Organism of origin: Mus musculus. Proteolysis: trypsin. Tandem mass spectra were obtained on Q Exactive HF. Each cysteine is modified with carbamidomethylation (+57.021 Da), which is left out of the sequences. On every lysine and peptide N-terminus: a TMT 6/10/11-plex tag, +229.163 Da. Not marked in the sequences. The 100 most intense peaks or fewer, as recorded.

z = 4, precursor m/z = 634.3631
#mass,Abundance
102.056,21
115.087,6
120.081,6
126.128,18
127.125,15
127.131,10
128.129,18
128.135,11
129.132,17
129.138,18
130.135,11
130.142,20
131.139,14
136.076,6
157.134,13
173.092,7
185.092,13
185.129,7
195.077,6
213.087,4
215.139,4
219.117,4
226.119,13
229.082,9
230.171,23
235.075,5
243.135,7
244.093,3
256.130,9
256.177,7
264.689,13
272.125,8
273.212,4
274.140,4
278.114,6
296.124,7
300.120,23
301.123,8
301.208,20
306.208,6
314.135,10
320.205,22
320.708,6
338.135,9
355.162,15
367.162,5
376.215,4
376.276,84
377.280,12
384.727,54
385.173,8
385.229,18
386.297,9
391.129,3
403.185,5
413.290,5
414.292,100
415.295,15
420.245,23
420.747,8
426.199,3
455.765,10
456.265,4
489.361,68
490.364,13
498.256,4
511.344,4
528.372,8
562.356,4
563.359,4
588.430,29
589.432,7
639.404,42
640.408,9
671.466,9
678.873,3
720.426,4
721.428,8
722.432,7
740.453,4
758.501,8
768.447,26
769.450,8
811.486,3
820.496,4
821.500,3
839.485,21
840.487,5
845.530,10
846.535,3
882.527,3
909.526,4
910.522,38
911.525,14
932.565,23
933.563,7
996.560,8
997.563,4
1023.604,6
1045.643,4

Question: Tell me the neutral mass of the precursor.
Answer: By the relation M = (m/z − 1.00728) × 4, M is 2533.423 Da.

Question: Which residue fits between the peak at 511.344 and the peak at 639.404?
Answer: The step is 128.060; glutamine (Q) has residue mass 128.059 and matches it.

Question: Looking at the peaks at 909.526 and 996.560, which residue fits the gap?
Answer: With a residue mass of 87.032, serine (S) matches the gap of 87.034.

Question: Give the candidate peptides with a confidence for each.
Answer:
1) ALPQEAAIETTAISSSM(+15.99)VIK (confidence 99%)

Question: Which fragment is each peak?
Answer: 414.292 = b(2), 376.276 = y(1), 489.361 = y(2), 639.404 = b(4), 910.522 = b(7), 588.430 = y(3), 768.447 = b(5), 230.171 = whole tag, 932.565 = y(7)-CH4SO, 102.056 = E immonium, 839.485 = b(6), 301.208 = b(1), 130.142 = reporter, 129.138 = reporter, 128.129 = reporter, 126.128 = reporter, 129.132 = reporter, 127.125 = reporter, 415.295 = b(2) isotope, 355.162 = internal-PQE, 131.139 = reporter, 911.525 = b(7) isotope, 490.364 = y(2) isotope, 226.119 = internal-PQ, 157.134 = internal-AI-CO, 377.280 = y(1) isotope, 130.135 = reporter, 128.135 = reporter, 127.131 = reporter, 845.530 = y(6)-CH4SO, 256.130 = internal-TTA-H2O, 640.408 = b(4) isotope, 386.297 = a(2), 671.466 = y(4)-CH4SO, 272.125 = internal-EAA, 758.501 = y(5)-CH4SO, 769.450 = b(5) isotope, 996.560 = y(7), 243.135 = internal-IE, 185.129 = internal-AI, 933.563 = y(7)-CH4SO isotope, 589.432 = y(3) isotope, 173.092 = internal-TA, 1023.604 = b(8), 235.075 = internal-SM(+15.99), 840.487 = b(6) isotope, 403.185 = internal-ETTA, 909.526 = y(6), 1045.643 = y(8)-CH4SO, 511.344 = b(3), 274.140 = internal-TTA, 273.212 = a(1), 215.139 = internal-IE-CO, 740.453 = a(5), 997.563 = y(7) isotope, 811.486 = a(6), 846.535 = y(6)-CH4SO isotope, 426.199 = internal-PQEA, 882.527 = a(7)

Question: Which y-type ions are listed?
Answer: y1, y2, y3, y6 and y7.

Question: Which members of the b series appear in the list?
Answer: b1, b2, b3, b4, b5, b6, b7 and b8.